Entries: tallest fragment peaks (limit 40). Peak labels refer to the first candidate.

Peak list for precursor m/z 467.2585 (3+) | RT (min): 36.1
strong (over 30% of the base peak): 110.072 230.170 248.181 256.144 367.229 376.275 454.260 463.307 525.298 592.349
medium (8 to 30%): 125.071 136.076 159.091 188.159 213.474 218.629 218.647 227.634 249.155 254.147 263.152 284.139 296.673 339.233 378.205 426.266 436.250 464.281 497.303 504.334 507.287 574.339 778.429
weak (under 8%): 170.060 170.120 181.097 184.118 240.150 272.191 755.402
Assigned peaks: 110.072 [H immonium], 159.091 [W immonium], 184.118 [b1++], 218.629 [b2-H2O++], 227.634 [b2++], 230.170 [whole tag], 254.147 [b3-H2O++], 256.144 [internal PW-CO], 263.152 [b3++], 284.139 [internal PW], 339.233 [a1], 367.229 [b1], 376.275 [y1], 426.266 [a2], 436.250 [b2-H2O], 454.260 [b2], 463.307 [y2], 497.303 [a3], 507.287 [b3-H2O], 525.298 [b3], 574.339 [y3-H2O], 592.349 [y3], 778.429 [y4]
Rank 1: (tmt)-HSAPWESK(tmt)
ID confidence: 99%
Precursor error: -8.9 ppm
Bonds covered: 7 of 7
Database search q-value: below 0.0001
Neutral mass: 1398.754 Da
Residues whose order the peaks leave open: none

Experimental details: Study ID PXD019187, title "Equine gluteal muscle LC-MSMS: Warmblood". Species: Equus caballus. Sample details: strain: Warmblood; material: gluteus medius muscle; mixed groups: myofibrillar myopathy and control horses in one TMT10 set; extract: RIPA buffer protein extract, tryptic peptides. The proteins underwent trypsin digestion. What were the spectra measured on? Q Exactive HF.